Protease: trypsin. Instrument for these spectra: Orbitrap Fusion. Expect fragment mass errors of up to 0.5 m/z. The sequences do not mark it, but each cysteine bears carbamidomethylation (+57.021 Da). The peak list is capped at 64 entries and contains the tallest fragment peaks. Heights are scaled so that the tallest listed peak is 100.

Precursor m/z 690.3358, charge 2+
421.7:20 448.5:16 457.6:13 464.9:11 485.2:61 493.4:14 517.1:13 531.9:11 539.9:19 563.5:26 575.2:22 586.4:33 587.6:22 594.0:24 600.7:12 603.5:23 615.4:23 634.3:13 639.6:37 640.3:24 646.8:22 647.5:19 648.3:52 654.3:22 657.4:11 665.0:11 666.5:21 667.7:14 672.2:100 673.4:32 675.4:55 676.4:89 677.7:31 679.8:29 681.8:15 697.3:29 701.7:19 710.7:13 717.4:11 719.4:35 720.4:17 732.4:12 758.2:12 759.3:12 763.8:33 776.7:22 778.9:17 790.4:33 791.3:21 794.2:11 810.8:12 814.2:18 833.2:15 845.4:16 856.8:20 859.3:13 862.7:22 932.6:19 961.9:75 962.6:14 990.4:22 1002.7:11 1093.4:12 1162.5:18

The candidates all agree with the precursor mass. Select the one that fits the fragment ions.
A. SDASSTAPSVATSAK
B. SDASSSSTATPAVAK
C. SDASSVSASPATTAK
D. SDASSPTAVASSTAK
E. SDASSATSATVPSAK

Selected: B, SDASSSSTATPAVAK.

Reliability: near certain, 99%
Peak assignments:
y5	485.2
b6-H2O	517.1
y6	586.4
y7	657.4
b9	794.2
y9	845.4
y10	932.6
b13	1162.5